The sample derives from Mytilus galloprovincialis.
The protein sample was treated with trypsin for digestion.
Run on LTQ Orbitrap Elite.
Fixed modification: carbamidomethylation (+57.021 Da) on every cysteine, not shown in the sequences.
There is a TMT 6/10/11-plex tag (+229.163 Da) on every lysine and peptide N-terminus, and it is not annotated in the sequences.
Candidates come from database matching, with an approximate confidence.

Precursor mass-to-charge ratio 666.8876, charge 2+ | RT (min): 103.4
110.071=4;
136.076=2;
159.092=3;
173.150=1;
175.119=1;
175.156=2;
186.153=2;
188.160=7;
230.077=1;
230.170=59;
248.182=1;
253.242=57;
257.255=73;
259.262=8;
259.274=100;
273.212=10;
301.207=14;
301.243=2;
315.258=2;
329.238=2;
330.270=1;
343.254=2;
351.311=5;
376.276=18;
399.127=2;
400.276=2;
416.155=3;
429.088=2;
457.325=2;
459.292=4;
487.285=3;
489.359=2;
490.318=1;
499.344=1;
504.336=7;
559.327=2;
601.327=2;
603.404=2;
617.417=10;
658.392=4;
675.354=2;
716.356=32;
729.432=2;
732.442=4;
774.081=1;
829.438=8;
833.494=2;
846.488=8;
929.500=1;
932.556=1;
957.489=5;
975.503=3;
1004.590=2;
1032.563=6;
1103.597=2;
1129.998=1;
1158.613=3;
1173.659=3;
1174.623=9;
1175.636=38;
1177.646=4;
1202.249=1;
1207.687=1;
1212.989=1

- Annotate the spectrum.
  230.17 cleaved tag | 716.36 b4 | 376.28 y1 | 301.21 b1 | 273.21 a1 | 617.42 y3 | 846.49 y5 | 829.44 b5 | 504.34 y2 | 1032.56 y6 | 957.49 b6 | 459.29 a2 | 732.44 y4 | 487.29 b2 | 159.09 immonium W | 416.16 internal WND | 601.33 b3 | 929.50 a6

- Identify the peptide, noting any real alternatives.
  - AWNDIQK	firm, 99%

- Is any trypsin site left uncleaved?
  Missed cleavages: none.